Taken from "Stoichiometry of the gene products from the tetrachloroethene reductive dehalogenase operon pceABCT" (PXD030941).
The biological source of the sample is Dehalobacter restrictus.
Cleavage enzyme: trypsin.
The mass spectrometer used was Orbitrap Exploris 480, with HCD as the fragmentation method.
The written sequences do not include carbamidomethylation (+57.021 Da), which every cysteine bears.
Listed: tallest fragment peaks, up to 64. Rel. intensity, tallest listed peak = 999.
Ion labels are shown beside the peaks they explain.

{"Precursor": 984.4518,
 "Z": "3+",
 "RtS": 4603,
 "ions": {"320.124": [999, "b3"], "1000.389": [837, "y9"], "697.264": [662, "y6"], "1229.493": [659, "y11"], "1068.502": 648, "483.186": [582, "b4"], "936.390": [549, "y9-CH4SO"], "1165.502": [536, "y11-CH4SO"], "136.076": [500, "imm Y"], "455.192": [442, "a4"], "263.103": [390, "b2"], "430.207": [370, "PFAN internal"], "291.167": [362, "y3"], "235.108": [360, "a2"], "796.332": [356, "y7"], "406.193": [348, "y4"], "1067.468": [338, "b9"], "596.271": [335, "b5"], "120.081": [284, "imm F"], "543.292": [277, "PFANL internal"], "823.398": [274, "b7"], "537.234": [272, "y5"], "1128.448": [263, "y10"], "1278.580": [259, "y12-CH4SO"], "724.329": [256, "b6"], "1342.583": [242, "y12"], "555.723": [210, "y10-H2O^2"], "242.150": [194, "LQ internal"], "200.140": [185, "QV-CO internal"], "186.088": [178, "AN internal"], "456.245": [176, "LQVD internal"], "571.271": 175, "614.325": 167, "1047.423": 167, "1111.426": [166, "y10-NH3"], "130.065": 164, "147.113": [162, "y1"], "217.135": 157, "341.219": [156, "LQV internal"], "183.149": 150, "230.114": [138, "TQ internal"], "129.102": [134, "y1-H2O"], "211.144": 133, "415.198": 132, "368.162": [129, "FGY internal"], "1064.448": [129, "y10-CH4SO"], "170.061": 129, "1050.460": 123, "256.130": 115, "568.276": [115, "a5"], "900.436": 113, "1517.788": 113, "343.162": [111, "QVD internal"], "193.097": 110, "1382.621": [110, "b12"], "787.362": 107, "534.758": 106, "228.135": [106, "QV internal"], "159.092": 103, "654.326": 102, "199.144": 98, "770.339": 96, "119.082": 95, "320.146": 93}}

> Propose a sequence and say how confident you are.
1. DFGYLQVDEPFANLLTQGM[Oxidation]VCMDGSK (confident)

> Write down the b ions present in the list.
b2, b3, b4, b5, b6, b7, b9 and b12.

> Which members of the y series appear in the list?
y1, y3, y4, y5, y6, y7, y9, y10, y11 and y12.

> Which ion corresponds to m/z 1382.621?
The annotation at m/z 1382.621 is b12, which stands for the first 12 residues (DFGYLQVDEPFA), charge 1+.

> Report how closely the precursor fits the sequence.
Against the calculated m/z of 984.4468, the error is +5.0 ppm.